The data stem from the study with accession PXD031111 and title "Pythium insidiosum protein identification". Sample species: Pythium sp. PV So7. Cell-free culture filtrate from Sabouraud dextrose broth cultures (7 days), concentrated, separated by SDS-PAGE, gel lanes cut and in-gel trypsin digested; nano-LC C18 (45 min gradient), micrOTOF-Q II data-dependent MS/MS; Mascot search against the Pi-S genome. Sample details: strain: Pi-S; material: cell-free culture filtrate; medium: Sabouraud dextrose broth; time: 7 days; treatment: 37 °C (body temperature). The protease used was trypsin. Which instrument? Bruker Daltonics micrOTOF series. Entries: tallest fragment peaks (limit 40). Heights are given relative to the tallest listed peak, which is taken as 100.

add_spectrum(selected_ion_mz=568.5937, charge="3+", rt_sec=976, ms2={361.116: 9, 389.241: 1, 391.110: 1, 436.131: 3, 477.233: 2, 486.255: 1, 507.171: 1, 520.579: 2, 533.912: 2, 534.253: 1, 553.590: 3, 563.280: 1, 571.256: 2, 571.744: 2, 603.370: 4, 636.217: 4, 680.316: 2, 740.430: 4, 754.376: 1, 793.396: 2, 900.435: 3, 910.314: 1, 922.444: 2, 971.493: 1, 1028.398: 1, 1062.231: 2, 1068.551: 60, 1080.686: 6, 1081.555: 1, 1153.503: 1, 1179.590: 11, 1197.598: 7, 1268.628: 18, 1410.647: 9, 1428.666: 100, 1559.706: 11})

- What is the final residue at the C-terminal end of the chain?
  Lysine, i.e. K.

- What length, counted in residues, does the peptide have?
  Length: 14 residues.

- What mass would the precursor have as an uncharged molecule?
  The calculation (m/z − 1.00728) × 3 returns 1702.759 Da.

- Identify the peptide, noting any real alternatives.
  [+57.0215]-AM[+15.9949]C[+57.0215]AEPAC[+57.0215]HTLIEK
Estimated probability: 85%
Close rivals: another sequence or form, 15%

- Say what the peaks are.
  [(1428.666, "y12"), (1068.551, "y9"), (1268.628, "y11"), (1179.590, "y10-H2O"), (1410.647, "y12-H2O"), (361.116, "internal C[+57.0215]AE"), (1197.598, "y10"), (740.430, "y6"), (603.370, "y5"), (636.217, "b5"), (436.131, "b3"), (680.316, "internal PAC[+57.0215]HTL"), (389.241, "y3"), (507.171, "b4"), (971.493, "y8"), (486.255, "y8^2")]

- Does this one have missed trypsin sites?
  Zero missed sites.

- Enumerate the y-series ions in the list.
  y3, y5, y6, y8, y9, y10, y11 and y12.

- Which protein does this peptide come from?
  Elicitin (P43SY_003512, A0AAD5L9D0, Pythium insidiosum), residues 65 to 78.

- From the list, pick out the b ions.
  b3, b4 and b5.